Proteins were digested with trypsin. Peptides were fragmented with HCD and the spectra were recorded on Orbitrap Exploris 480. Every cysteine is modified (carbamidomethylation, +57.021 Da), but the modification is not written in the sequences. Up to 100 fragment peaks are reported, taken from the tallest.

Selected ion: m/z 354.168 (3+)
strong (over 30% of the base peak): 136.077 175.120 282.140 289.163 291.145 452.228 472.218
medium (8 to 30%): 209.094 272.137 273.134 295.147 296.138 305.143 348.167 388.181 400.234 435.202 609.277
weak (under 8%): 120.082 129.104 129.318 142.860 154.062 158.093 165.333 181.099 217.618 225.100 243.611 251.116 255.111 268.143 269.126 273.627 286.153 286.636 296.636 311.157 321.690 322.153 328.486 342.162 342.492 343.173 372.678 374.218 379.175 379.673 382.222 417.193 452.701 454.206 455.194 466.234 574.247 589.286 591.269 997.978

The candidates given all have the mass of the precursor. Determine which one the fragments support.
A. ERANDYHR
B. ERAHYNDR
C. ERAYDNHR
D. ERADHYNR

D. Totals of matched b and y ions: 4 for A, 4 for B, 4 for C and 11 for D.

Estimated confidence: 99%
Peaks accounted for: 136.077 [Imm-Y], 158.093 [y1-NH3+], 175.120 [y1+], 268.143 [b2-H2O+], 269.126 [b2-NH3+], 272.137 [y2-NH3+], 286.153 [b2+], 286.636 [y4-NH3++], 289.163 [y2+], 295.147 [y4++], 296.138 [b5-H2O++], 305.143 [b5++], 311.157 [y7+++], 343.173 [int(RAD)], 348.167 [prec-H2O+++], 379.175 [y6-H2O++], 388.181 [y6++], 435.202 [y3-NH3+], 452.228 [y3+], 454.206 [b4-H2O+], 455.194 [b4-NH3+], 466.234 [y7++], 472.218 [b4+], 589.286 [y4+], 591.269 [b5-H2O+], 609.277 [b5+]